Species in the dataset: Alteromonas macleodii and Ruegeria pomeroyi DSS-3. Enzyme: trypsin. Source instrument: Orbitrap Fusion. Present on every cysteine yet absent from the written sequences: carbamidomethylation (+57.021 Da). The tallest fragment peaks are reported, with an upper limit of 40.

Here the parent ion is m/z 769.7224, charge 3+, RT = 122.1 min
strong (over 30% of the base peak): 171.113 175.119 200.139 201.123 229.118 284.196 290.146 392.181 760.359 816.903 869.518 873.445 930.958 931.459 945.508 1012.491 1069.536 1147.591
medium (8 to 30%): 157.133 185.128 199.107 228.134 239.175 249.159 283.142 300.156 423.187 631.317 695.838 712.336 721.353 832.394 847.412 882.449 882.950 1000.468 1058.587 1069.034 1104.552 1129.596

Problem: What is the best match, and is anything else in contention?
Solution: VAIYDLLEENSFALPARDDR 0.99

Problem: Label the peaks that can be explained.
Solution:
175.12 → y1
290.15 → y2
1147.59 → y10
631.32 → y11^2
695.84 → y12^2
760.36 → y13^2
816.90 → y14^2
873.45 → y15^2
930.96 → y16^2
1012.49 → y17^2
1069.03 → y18^2
1104.55 → y19^2
171.11 → b2
284.20 → b3
712.34 → y6-NH3
157.13 → internal AI-CO
185.13 → internal AI
201.12 → internal DL-CO
229.12 → internal DL
392.18 → internal IYD
931.46 → y16^2 iso1
1069.54 → y18^2 iso1

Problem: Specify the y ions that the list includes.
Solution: y1, y2, y10, y11, y12, y13, y14, y15, y16, y17, y18 and y19.

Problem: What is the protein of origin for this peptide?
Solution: UPF0262 protein SPOA0072 (SPOA0072, Q5LLF5, Ruegeria pomeroyi), residues 29 to 48.

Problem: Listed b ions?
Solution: b2 and b3.